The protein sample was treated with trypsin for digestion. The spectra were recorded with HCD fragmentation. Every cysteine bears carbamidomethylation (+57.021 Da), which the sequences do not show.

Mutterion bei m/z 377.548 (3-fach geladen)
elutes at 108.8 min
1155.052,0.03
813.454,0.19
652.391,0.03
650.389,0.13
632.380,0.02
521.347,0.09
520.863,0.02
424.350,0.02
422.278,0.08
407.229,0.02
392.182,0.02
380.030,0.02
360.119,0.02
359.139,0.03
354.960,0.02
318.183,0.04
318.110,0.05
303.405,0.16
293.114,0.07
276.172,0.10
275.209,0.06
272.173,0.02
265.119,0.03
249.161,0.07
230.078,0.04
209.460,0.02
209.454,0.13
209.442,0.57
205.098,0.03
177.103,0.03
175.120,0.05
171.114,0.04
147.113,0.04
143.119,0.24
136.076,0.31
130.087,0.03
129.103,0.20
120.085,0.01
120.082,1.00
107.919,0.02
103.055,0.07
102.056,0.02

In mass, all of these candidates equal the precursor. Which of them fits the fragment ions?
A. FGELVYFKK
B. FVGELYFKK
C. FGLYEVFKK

Select C (FGLYEVFKK).

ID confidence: secure, 99%
Fragment matches:
102.056,imm E
120.082,imm F
129.103,y1-H2O
130.087,y1-NH3
136.076,imm Y
143.119,GL-CO internal
147.113,y1
171.114,GL internal
177.103,a2
205.098,b2
265.119,YE-CO internal
275.209,y2
276.172,FK internal
293.114,YE internal
318.183,b3
392.182,YEV internal
407.229,y6++
422.278,y3
521.347,y4
632.380,y5-H2O
650.389,y5
813.454,y6